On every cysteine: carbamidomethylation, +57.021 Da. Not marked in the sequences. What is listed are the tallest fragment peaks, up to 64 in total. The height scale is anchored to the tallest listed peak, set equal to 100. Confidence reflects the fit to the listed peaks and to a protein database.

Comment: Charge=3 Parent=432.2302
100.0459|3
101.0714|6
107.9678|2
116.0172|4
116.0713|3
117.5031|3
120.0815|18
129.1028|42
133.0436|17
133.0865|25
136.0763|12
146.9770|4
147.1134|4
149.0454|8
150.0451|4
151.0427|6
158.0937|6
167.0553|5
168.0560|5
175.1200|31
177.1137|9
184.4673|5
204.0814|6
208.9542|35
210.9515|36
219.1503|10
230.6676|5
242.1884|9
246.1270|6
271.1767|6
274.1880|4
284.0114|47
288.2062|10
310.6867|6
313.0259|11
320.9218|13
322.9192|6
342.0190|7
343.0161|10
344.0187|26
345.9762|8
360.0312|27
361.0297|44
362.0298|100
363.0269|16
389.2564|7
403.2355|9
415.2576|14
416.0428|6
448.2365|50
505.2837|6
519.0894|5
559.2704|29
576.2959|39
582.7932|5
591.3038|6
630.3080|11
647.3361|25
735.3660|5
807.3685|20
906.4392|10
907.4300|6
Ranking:
  IKFVCAQCLR, high, 99%
Formula: C56H95N17O14S2
Precursor mass error: +0.1 ppm
Bonds covered: 9 of 9
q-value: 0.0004
From protein: Zinc finger CCCH domain-containing protein 7A (ZC3H7A, Q8IWR0)
Species: Homo sapiens
Measured neutral mass: 1293.669 Da
Peaks accounted for:
m/z 101.0714: immonium Q
m/z 120.0815: immonium F
m/z 133.0436: immonium C(cam)
m/z 158.0937: y1-NH3
m/z 175.1200: y1
m/z 242.1884: b2
m/z 271.1767: y2-NH3
m/z 288.2062: y2
m/z 389.2564: b3
m/z 448.2365: y3
m/z 559.2704: y4-NH3
m/z 576.2959: y4
m/z 582.7932: y9-NH3++
m/z 591.3038: y9++
m/z 630.3080: y5-NH3
m/z 647.3361: y5
m/z 807.3685: y6
m/z 906.4392: y7

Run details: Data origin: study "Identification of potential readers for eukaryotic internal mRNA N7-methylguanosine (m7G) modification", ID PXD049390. The sample analysed here came from Homo sapiens. The sample: strain: HepG2; material: cell lysate; extract: biotinylated RNA probe streptavidin pull-down; fraction: gel band 03. Digestion protease: trypsin. For these measurements the instrument was Orbitrap Fusion Lumos.